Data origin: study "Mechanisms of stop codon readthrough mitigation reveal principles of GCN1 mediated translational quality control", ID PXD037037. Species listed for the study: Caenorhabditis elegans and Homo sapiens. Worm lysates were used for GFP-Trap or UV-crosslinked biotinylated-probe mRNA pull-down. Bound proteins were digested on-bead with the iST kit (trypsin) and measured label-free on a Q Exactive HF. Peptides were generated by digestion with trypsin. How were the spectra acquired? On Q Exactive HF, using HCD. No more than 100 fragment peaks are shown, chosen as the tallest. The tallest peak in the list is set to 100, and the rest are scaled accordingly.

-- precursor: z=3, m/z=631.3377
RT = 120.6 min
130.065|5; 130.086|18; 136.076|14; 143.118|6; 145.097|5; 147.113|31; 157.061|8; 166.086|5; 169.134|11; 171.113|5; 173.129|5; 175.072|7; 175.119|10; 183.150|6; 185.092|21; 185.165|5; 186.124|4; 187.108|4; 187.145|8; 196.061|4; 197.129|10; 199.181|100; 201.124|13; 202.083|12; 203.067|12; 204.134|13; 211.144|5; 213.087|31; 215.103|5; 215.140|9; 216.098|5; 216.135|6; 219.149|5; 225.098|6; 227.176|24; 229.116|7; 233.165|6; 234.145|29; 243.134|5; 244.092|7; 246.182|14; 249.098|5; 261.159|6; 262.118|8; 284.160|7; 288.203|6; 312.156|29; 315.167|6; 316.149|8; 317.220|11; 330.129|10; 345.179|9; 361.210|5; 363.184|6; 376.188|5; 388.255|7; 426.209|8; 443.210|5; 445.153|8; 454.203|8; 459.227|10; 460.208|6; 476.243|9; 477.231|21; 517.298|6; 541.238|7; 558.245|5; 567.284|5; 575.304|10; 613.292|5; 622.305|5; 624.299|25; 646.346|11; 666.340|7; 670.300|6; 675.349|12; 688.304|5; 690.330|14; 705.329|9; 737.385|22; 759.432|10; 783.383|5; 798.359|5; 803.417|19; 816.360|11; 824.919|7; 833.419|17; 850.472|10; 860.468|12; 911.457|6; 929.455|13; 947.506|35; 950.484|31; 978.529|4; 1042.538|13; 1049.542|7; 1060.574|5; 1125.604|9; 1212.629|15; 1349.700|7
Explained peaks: 147.113 is y1 +K; 234.145 is y2 +S; 363.184 is y3 +E; 477.231 is y4 +N; 624.299 is y5 +F; 737.385 is y6 +L; 850.472 is y7 +I; 978.529 is y8 +Q; 1125.604 is y9 +F; 1212.629 is y10 +S; 1349.700 is y11 +H; 675.349 is y11++; 833.419 is y14++ +TSQ; 227.176 is b2 +II; 1042.538 is b9; 130.086 is y1-NH3; 216.135 is y2-H2O; 345.179 is y3-H2O; 459.227 is y4-H2O; 460.208 is y4-NH3; 666.340 is y11-H2O++; 199.181 is a2; 454.203 is TSQH internal
Peptide: IITSQHSFQILFNESK
Confidence in the match: confident
Modifications: none | Theoretical neutral mass: 1890.9840 Da | Mass error: +3.9 ppm | Cleavages seen: 12 of 15 | From protein: Galectin (CELE_W04B5.3, Q9UA61) | Organism: Caenorhabditis elegans | Residues whose order the peaks leave open: T3-Q5
Looks chimeric with: SDISTLEEALGK [z=2] - 203.067 is b2; 204.134 is y2; 316.149 is b3; 317.220 is y3; 388.255 is y4; 517.298 is y5; 646.346 is y6; 759.432 is y7; 947.506 is y9